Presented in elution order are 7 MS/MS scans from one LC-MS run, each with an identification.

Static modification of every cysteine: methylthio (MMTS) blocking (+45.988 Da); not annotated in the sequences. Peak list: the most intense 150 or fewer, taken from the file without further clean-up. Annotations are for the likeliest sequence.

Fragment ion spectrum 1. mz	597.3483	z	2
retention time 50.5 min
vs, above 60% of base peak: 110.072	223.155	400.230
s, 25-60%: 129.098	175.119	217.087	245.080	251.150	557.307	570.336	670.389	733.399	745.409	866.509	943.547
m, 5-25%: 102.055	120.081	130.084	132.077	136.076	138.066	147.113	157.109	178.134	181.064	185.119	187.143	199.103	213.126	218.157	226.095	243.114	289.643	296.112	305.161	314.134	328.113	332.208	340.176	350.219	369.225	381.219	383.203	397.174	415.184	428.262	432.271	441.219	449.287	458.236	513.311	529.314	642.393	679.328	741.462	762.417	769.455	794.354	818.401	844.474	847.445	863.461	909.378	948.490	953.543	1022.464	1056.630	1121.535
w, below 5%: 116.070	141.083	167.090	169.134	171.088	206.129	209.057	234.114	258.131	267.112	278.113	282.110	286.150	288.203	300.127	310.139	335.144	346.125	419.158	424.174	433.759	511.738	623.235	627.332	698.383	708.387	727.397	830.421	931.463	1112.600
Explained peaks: 223.155 a2, 110.072 immonium H, 251.150 b2, 745.409 y7, 943.547 y9, 332.208 b3-18, 449.287 b4, 350.219 b3, 147.113 y1, 844.474 y8, 415.184 internal-PSET, 130.084 y1-17, 1056.630 y10, 863.461 b8, 314.134 internal-PSE, 762.417 b7, 102.055 immonium E, 727.397 y7-18
Likeliest peptide: HIVVPSETIAK
Certainty: 99%
Calculated monoisotopic mass: 1192.6816 Da | Precursor error: +0.4 ppm | Cleavages seen: 7 of 10 | Observed mass: 1192.682 Da
Further peaks fit a co-eluting peptide: DETNYGIPQR, 2+, precursor 596.78. Ions: 175.119 y1, 346.125 b3, 400.230 y3, 513.311 y4, 570.336 y5, 623.235 b5, 733.399 y6, 847.445 y7, 948.490 y8

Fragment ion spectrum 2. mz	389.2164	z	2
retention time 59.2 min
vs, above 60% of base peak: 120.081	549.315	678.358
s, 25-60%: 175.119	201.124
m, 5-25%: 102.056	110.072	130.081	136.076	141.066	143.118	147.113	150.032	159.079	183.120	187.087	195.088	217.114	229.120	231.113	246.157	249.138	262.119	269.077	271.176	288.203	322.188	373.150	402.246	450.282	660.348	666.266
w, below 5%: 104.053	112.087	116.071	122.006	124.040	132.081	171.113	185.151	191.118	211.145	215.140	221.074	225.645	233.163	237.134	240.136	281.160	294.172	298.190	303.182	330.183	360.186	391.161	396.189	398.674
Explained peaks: 549.315 y5, 120.081 immonium F, 201.124 a2, 175.119 y1, 229.120 b2, 402.246 y4, 246.157 y2, 112.087 immonium R-17, 303.182 y3
Likeliest peptide: DIFVGAR
Certainty: 90%
Calculated monoisotopic mass: 776.4181 Da | Precursor error: +0.2 ppm | Cleavages seen: 5 of 6 | Observed mass: 776.418 Da

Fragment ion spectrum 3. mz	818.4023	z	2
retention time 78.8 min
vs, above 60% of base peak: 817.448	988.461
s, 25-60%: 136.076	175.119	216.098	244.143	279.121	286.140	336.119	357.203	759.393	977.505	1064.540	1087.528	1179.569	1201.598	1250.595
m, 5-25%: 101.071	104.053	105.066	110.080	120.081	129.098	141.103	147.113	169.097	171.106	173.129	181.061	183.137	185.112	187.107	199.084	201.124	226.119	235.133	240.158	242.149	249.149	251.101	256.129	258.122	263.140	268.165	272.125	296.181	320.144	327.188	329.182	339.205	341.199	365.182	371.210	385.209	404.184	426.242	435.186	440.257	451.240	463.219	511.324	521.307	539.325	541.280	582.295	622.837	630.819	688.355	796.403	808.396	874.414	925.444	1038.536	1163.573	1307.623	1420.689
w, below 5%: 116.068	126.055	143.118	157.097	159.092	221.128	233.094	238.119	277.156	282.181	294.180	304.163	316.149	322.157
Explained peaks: 216.098 b2, 977.505 y8, 175.119 y1, 1064.540 y9, 1179.569 y10, 1307.623 y11, 120.081 immonium F, 101.071 immonium Q, 329.182 b3, 304.163 y2
Likeliest peptide: SQLQDSPQTSLFER
Certainty: 98%
Calculated monoisotopic mass: 1634.7900 Da | Precursor error: +0.0 ppm | Cleavages seen: 7 of 13 | Source protein: GRB10 interacting GYF protein 2 (GIGYF2, A0A8V0ZQ70) | Observed mass: 1634.790 Da
Further peaks fit a co-eluting peptide: LGDVYVNDAFGTAHR, 2+, precursor 817.90. Ions: 286.140 b3, 385.209 b4, 688.355 y6, 759.393 y7, 874.414 y8, 988.461 y9, 1087.528 y10, 1250.595 y11

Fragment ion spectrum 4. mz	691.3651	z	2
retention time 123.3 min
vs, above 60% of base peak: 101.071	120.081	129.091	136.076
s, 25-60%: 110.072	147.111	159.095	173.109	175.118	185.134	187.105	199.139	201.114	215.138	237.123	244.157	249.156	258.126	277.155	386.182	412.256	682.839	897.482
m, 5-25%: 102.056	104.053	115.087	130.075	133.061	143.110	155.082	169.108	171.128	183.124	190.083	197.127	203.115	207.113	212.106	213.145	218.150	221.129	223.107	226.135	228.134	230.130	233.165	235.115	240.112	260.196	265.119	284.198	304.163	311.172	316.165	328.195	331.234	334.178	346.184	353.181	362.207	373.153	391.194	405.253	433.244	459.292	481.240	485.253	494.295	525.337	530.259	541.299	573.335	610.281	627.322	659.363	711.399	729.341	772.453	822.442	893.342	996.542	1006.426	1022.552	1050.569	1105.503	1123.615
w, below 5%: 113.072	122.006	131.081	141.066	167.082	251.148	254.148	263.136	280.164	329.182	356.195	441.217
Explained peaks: 101.071 immonium Q, 147.111 y1, 353.181 b3, 197.127 a2, 102.056 immonium E, 659.363 y6, 218.150 y2, 772.453 y7, 610.281 b5, 481.240 b4, 459.292 y4, 207.113 b2-18, 328.195 y3-18, 329.182 y3-17
Likeliest peptide: [Gln->pyro-Glu]-QIQQELAELQAK
Certainty: 90%
Calculated monoisotopic mass: 1380.7249 Da | Precursor error: -6.7 ppm | Cleavages seen: 7 of 11 | Observed mass: 1380.716 Da

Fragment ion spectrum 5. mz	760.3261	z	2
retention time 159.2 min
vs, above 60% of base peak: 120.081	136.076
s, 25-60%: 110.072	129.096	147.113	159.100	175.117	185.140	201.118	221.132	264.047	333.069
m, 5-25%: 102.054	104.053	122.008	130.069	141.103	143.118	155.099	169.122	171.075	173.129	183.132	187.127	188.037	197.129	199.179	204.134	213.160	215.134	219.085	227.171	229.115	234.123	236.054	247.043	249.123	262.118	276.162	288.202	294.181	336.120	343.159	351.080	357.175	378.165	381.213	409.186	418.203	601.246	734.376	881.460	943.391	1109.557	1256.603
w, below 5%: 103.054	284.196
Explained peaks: 136.076 immonium Y, 333.069 b3-18, 264.047 b2, 147.113 y1, 236.054 a2, 1256.603 y11, 343.159 internal-IDN, 351.080 b3, 381.213 y3, 601.246 y5
Likeliest peptide: NCSLIDNICAYAK
Certainty: 99%
Calculated monoisotopic mass: 1518.6339 Da | Precursor error: +2.5 ppm | Cleavages seen: 5 of 12 | Source protein: long-chain-fatty-acid--CoA ligase (ACSL4, A0A8V0YSN7) | Observed mass: 1518.638 Da

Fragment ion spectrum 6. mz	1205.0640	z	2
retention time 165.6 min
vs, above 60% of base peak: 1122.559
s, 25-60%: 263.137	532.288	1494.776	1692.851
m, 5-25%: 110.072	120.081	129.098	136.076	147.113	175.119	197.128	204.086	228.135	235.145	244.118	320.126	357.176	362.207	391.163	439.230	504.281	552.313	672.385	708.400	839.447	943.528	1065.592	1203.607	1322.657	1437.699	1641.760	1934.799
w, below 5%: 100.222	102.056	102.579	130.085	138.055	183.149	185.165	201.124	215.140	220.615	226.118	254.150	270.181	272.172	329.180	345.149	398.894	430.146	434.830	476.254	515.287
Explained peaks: 1122.559 y10, 263.137 b2, 839.447 y7, 362.207 b3, 1322.657 y12, 1437.699 y13, 235.145 a2, 136.076 immonium Y, 120.081 immonium F, 175.119 y1, 708.400 y6, 439.230 y3, 320.126 internal-GFD, 552.313 y4, 201.124 internal-SI, 270.181 internal-VIG
Likeliest peptide: VYVIGSCGFDSIPADMGVLYTR
Certainty: 90%
Calculated monoisotopic mass: 2408.1215 Da | Precursor error: -3.3 ppm | Cleavages seen: 10 of 21 | Observed mass: 2408.113 Da

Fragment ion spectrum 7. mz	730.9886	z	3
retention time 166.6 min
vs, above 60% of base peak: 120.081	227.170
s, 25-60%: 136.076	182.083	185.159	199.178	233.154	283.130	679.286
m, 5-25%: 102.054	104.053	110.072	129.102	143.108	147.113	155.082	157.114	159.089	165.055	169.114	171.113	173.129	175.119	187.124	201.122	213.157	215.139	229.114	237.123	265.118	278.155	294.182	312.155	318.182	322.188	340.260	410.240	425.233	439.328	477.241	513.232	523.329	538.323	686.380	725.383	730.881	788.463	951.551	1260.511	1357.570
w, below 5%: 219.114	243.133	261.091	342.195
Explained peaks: 120.081 immonium F, 679.286 y10^2, 213.157 b2, 1260.511 y9, 159.089 immonium W, 1357.570 y10, 175.119 y1, 102.054 immonium E, 322.188 y2
Likeliest peptide: IVSTCLGNPPETFCWEFR
Certainty: 90%
Calculated monoisotopic mass: 2189.9407 Da | Precursor error: +1.5 ppm | Cleavages seen: 5 of 17 | Source protein: Bleomycin hydrolase (BLMH, P87362) | Observed mass: 2189.944 Da

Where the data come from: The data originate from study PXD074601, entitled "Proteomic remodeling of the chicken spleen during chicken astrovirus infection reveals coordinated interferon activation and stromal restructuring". The sample analysed here came from Gallus gallus. Sample details: strain: specific-pathogen-free White Leghorn; material: spleen; time: 4 days post-infection. The proteins underwent trypsin digestion. Analysis was carried out on Q Exactive.